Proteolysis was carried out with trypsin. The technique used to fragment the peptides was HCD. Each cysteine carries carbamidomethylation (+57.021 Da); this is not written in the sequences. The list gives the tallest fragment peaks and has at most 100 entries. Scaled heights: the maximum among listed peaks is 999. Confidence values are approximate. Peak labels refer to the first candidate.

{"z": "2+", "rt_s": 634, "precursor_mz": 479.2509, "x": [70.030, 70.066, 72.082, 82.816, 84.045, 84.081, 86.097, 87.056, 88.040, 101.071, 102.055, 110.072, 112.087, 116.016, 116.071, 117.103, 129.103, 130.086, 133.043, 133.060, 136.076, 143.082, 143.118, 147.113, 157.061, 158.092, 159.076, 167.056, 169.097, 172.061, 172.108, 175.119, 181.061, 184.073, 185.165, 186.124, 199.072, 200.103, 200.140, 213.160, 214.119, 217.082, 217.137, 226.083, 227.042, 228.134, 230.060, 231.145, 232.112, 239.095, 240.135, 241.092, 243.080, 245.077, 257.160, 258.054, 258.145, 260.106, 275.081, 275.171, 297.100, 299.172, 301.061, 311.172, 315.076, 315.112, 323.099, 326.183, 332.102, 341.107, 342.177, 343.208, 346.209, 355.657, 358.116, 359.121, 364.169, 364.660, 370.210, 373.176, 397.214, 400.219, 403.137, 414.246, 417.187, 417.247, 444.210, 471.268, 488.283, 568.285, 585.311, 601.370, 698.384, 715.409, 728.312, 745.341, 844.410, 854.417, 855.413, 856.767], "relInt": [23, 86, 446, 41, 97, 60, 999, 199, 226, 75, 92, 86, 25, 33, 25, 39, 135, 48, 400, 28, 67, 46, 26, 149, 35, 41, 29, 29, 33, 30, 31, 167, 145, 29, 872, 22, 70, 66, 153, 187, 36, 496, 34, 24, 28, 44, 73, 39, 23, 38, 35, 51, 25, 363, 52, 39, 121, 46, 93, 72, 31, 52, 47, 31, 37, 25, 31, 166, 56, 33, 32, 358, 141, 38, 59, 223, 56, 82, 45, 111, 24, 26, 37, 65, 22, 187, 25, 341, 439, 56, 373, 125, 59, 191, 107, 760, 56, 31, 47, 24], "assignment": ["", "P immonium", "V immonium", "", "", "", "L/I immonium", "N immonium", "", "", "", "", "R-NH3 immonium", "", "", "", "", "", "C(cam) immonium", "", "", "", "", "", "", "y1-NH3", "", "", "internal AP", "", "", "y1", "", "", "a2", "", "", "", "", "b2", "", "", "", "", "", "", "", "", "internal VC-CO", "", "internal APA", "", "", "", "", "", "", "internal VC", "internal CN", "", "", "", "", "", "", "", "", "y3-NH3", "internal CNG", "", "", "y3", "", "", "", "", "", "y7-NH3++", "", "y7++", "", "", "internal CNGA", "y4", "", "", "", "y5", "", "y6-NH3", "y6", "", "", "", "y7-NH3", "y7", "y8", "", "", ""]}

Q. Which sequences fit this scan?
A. LVCNGAPAR
Estimated confidence: 0.99